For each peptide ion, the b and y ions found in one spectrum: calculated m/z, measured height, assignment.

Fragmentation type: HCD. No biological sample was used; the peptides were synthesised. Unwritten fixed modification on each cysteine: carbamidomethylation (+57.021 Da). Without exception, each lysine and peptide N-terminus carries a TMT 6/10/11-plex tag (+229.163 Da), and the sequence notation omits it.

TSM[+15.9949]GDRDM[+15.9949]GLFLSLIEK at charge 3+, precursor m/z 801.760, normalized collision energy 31
331.218 [11] b1
376.276 [78] y1
504.735 [44] b7++
505.318 [100] y2
618.402 [89] y3
663.305 [11] b10++
731.486 [44] y4
736.839 [33] b11++
737.334 [44] b5
793.381 [33] b12++
818.518 [89] y5
833.974 [44] y12++
836.897 [33] b13++
893.435 [33] b6
931.603 [33] y6
949.981 [22] b15++
1014.503 [22] b16++
1037.031 [11] y16++
1078.671 [22] y7

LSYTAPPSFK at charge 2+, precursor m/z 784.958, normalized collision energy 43
343.254 [97] b1
376.276 [60] y1
402.744 [5] y5++
430.286 [95] b2
523.344 [31] y2
593.350 [60] b3
610.376 [30] y3
694.397 [73] b4
707.429 [70] y4
765.434 [30] b5
804.482 [100] y5
862.487 [3] b6
875.519 [10] y6
976.567 [2] y7

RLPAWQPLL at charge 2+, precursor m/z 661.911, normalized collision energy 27
132.102 [3] y1
245.186 [16] y2
342.239 [73] y3
386.271 [6] b1
427.266 [6] b5++
470.297 [4] y4
491.295 [83] b6++
499.355 [7] b2
539.822 [34] b7++
596.364 [100] b8++
667.445 [4] b4
824.466 [3] y7
853.525 [14] b5
981.583 [62] b6

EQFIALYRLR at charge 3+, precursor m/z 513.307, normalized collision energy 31
175.119 [44] y1
222.656 [2] y3++
288.203 [10] y2
304.187 [6] y4++
359.213 [9] b1
360.729 [10] y5++
396.248 [10] y6++
444.304 [5] y3
452.790 [5] y7++
487.271 [56] b2
526.324 [3] y8++
590.353 [52] y9++
607.367 [21] y4
625.858 [39] b8++
634.340 [100] b3
682.400 [24] b9++
720.452 [17] y5
747.424 [29] b4
791.489 [25] y6
818.461 [36] b5
904.573 [3] y7
931.545 [7] b6

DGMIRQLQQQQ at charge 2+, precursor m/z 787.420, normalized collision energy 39
147.076 [26] y1
275.135 [3] y2
345.197 [100] b1
401.726 [16] b5++
402.219 [39] b2
465.755 [7] b6++
522.297 [5] b7++
533.259 [54] b3
586.326 [16] b8++
644.336 [2] y5
646.343 [27] b4
650.356 [11] b9++
714.385 [9] b10++
802.444 [11] b5
928.496 [6] y7
930.503 [2] b6
1043.587 [4] b7
1171.646 [3] b8
1229.642 [26] y10

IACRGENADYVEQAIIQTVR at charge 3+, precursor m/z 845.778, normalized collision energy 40
175.119 [27] y1
274.187 [5] y2
343.254 [11] b1
365.715 [4] b4++
375.235 [5] y3
414.291 [7] b2
458.747 [6] b6++
503.294 [8] y4
515.769 [7] b7++
551.287 [5] b8++
574.322 [6] b3
608.801 [100] b9++
616.378 [14] y5
690.332 [30] b10++
729.462 [11] y6
739.867 [21] b11++
787.445 [2] b5
800.499 [18] y7
804.388 [28] b12++
868.417 [25] b13++
903.936 [19] b14++
916.487 [3] b6
928.557 [21] y8
960.478 [4] b15++
1030.530 [2] b7
1057.600 [26] y9
1097.039 [4] y19++
1156.668 [11] y10
1181.107 [4] b19++
1216.594 [16] b9
1319.732 [20] y11
1379.657 [3] b10
1434.759 [4] y12
1478.726 [3] b11
1505.796 [3] y13
1607.769 [2] b12
1805.903 [1] y16
1806.864 [2] b14

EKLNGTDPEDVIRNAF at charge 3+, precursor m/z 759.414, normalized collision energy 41
166.086 [6] y1
237.123 [3] y2
358.739 [10] b2++
359.213 [11] b1
360.214 [1] y6++
415.281 [9] b3++
472.302 [20] b4++
500.813 [9] b5++
507.267 [6] y4
551.337 [10] b6++
608.851 [100] b7++
620.352 [6] y5
716.471 [2] b2
719.420 [38] y6
721.898 [5] b9++
779.412 [35] b10++
828.946 [6] b11++
834.447 [14] y7
885.488 [2] b12++
963.489 [5] y8
1060.542 [95] y9
1175.569 [3] y10
1216.694 [5] b7
1333.638 [2] y12
1447.681 [2] y13

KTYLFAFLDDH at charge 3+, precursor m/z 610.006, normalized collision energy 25
156.077 [83] y1
271.104 [75] y2
386.131 [13] y3
426.273 [15] b3++
482.815 [21] b4++
499.215 [4] y4
556.349 [20] b5++
591.868 [31] b6++
646.283 [4] y5
665.402 [36] b7++
721.944 [14] b8++
779.458 [84] b9++
836.971 [100] b10++

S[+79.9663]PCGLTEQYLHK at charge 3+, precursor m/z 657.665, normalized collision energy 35
257.171 [58] y2++
313.713 [12] y3++
376.276 [100] y1
395.245 [8] y4++
397.169 [26] b1
459.274 [5] y5++
513.335 [95] y2
523.795 [2] y6++
574.319 [5] y7++
626.419 [35] y3
654.252 [6] b3
659.372 [4] y9++
711.273 [16] b4
787.914 [8] y11++
789.482 [15] y4
824.357 [19] b5
917.541 [4] y5
1046.583 [3] y6
1054.448 [5] b7
1458.654 [3] b10

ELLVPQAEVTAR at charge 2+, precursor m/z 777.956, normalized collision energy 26
175.119 [11] y1
347.204 [2] y3
359.213 [23] b1
446.272 [13] y4
472.297 [23] b2
585.381 [43] b3
646.352 [3] y6
684.449 [100] b4
774.410 [1] y7
871.463 [100] y8
909.561 [4] b6
970.532 [26] y9
980.598 [2] b7
1083.616 [20] y10
1109.640 [8] b8
1196.700 [21] y11
1208.709 [4] b9
1309.756 [2] b10
1380.794 [3] b11

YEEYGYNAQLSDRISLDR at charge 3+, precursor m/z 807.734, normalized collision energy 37
175.119 [100] y1
290.146 [4] y2
380.227 [34] y6++
393.234 [14] b1
403.230 [2] y3
490.262 [12] y4
522.276 [19] b2
537.799 [3] y9++
601.828 [1] y10++
603.346 [14] y5
637.347 [4] y11++
651.319 [30] b3
694.368 [4] y12++
759.447 [5] y6
804.410 [6] y14++
814.382 [18] b4
871.404 [54] b5
885.942 [12] y15++
909.928 [5] b13++
950.463 [9] y16++
961.506 [2] y8
1014.985 [9] y17++
1034.467 [24] b6
1066.529 [3] b16++
1124.042 [46] b17++
1148.510 [18] b7
1219.547 [10] b8
1347.605 [5] b9
1662.749 [2] b12